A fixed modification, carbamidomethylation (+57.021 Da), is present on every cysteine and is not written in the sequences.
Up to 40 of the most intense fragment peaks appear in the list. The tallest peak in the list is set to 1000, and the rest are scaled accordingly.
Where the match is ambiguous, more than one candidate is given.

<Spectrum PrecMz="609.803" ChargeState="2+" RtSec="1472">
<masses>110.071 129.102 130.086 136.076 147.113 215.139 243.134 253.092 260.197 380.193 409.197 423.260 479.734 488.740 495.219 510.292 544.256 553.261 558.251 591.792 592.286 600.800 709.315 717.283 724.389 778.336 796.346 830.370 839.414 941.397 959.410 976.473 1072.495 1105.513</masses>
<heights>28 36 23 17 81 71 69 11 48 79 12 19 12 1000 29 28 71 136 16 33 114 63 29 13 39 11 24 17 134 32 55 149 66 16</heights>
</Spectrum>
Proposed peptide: LEHDDVSYLK
Confidence: 99%
Other possibilities: none
Modifications: none
Molecular formula: C54H83N13O19
Monoisotopic mass: 1217.5928 Da
Bonds covered: 8 of 9
Stretches of unproven order: D5-V6
Peak identities: 147.113 is y1, 260.197 is y2, 423.260 is y3, 510.292 is y4, 724.389 is y6, 839.414 is y7, 976.473 is y8, 488.740 is y8^2, 1105.513 is y9, 553.261 is y9^2, 243.134 is b2, 380.193 is b3, 495.219 is b4, 709.315 is b6, 796.346 is b7, 959.410 is b8, 1072.495 is b9, 129.102 is y1-H2O, 130.086 is y1-NH3, 479.734 is y8-H2O^2, 544.256 is y9-H2O^2, 778.336 is b7-H2O, 941.397 is b8-H2O, 215.139 is a2, 600.800 is precursor-H2O^2, 253.092 is internal HD, 110.071 is H immonium, 136.076 is Y immonium

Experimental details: Experimental condition: run type: standard. Fragmentation used: HCD. The sample consists of synthetic peptides.